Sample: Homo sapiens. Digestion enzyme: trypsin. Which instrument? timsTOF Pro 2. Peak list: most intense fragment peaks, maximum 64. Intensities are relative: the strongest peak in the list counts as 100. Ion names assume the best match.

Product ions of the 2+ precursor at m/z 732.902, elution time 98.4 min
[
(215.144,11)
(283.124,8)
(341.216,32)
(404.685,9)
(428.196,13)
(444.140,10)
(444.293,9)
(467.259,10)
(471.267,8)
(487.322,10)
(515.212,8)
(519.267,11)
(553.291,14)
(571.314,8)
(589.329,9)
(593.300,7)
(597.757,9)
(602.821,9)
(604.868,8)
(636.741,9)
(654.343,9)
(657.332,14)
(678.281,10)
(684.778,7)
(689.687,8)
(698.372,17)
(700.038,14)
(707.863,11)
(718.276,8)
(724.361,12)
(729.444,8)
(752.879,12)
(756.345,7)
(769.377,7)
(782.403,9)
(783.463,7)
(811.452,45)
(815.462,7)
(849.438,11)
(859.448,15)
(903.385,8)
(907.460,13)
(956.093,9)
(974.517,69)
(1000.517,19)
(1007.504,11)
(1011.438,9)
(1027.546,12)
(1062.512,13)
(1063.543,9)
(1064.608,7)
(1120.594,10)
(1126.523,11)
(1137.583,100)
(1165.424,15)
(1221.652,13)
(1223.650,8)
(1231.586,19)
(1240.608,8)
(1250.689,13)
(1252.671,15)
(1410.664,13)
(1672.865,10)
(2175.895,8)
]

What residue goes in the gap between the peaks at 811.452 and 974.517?
Between the peaks lies a gap of 163.065, matching tyrosine (Y), for which the residue mass is 163.063.

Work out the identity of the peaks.
ion	m/z
y9	1137.583
y8	974.517
y7	811.452
y3	341.216
y6	698.372
y10	1250.689
b10	1221.652
b5	654.343

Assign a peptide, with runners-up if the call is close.
TLIYYLDEIPPK [99%]

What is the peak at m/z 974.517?
The signal at m/z 974.517 is annotated y8: the last 8 residues (YLDEIPPK), charge 1+.

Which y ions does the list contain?
y3, y6, y7, y8, y9 and y10.